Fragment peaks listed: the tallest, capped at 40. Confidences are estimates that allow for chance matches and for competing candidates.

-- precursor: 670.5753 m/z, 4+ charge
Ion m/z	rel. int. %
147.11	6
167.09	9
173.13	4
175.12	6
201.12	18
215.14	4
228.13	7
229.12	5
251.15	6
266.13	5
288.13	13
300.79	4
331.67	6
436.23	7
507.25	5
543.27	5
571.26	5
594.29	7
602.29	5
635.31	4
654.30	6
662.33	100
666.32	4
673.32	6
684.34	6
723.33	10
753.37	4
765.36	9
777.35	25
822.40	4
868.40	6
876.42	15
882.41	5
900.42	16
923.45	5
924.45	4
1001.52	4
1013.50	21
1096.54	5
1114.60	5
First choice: GTFAH[Carbamidomethyl]LSELHC[Carbamidomethyl]DKLHVDPENFR (very low, 30%); alternatively [Carbamidomethyl]-GTFAHLSELHC[Carbamidomethyl]DKLHVDPENFR (very low, 10%)
The fragments leave the site open.
Matched peaks, taking the likeliest candidate:
173.13	int(LS-CO)
175.12	y1
201.12	int(LS)
251.15	int(LH)
266.13	int(AH[Carbamidomethyl])
288.13	b3-H2O
331.67	y5 2+
436.23	y3
507.25	b9 2+
543.27	a5
571.26	b5
594.29	y19 4+
662.33	y5
673.32	b17 3+
684.34	b6
753.37	b7-H2O
765.36	y12 2+
777.35	y6
876.42	y7
882.41	b8-H2O
900.42	b8
1013.50	b9

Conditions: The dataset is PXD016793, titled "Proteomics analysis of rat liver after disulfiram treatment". Species of origin: Rattus norvegicus. Experimental condition: strain: Sprague-Dawley; material: liver; treatment: disulfiram; dose: 100 mg/kg body weight; medium: standard diet; time: 12 weeks. The digest was prepared with trypsin. These are HCD spectra acquired on Q Exactive.